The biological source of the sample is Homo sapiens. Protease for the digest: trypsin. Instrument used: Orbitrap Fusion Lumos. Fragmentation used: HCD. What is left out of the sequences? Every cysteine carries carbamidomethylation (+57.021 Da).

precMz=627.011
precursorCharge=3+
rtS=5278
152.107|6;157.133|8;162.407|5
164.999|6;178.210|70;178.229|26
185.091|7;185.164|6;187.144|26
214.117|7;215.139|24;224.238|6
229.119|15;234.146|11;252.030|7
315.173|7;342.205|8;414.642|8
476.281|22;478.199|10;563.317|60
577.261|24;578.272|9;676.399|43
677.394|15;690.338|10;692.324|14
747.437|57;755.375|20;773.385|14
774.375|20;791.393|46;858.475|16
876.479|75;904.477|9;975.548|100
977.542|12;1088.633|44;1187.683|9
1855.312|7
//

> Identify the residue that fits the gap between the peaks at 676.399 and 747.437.
Spacing 71.038 -> alanine (A), residue mass 71.037.

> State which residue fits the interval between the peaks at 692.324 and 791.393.
The difference is 99.069, which corresponds to valine (V), residue mass 99.068.

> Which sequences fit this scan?
LTTDFNVIVEALSK(+114.04)SK (confidence 99%)

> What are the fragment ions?
187.144 (a2); 214.117 (internal NV); 215.139 (b2); 229.119 (internal VE); 234.146 (y2); 342.205 (internal IVE); 476.281 (y3); 563.317 (y4); 676.399 (y5); 692.324 (b6); 747.437 (y6); 773.385 (b7-18); 774.375 (b7-17); 791.393 (b7); 858.475 (y7-18); 876.479 (y7); 904.477 (b8); 975.548 (y8); 1088.633 (y9)

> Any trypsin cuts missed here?
Zero missed sites.

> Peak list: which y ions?
y2, y3, y4, y5, y6, y7, y8 and y9.